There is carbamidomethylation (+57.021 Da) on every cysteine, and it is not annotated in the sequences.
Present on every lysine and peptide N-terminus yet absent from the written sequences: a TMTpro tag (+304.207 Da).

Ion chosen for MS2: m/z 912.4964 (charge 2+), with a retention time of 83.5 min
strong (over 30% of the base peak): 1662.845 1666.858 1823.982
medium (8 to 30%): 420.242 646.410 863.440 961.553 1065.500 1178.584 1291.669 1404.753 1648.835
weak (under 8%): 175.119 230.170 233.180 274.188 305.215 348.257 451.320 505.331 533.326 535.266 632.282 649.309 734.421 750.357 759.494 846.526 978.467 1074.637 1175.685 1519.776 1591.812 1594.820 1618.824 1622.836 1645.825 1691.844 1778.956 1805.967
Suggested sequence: DILLSDLTNCTVR
Assignment confidence: 0.99
Other contenders: none
Mods: only the fixed ones | Chemical formula: C71[13C]7H135N19[15N]2O26S | Monoisotopic mass: 1822.9783 Da | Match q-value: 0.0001 | From protein: Tubulin-specific chaperone C (Tbcc, M0R7S2) | Protein positions: 199-211
Annotation: 175.12 = y1 | 274.19 = y2 | 305.22 = whole tag | 420.24 = b1 | 505.33 = a2 | 533.33 = b2 | 535.27 = y4 | 632.28 = y5-NH3 | 646.41 = b3 | 649.31 = y5 | 750.36 = y6 | 759.49 = b4 | 846.53 = b5 | 863.44 = y7 | 961.55 = b6 | 978.47 = y8 | 1065.50 = y9 | 1074.64 = b7 | 1175.69 = b8 | 1178.58 = y10 | 1291.67 = y11 | 1404.75 = y12 | 1823.98 = precursor

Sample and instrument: Derived from Rattus norvegicus. Sample details: material: hippocampus; time: aged (70 weeks old at start); tmt mix: ethanol gavage and water gavage rats; fraction: 3. Protease for the digest: trypsin. Tandem mass spectra were obtained on Q Exactive HF.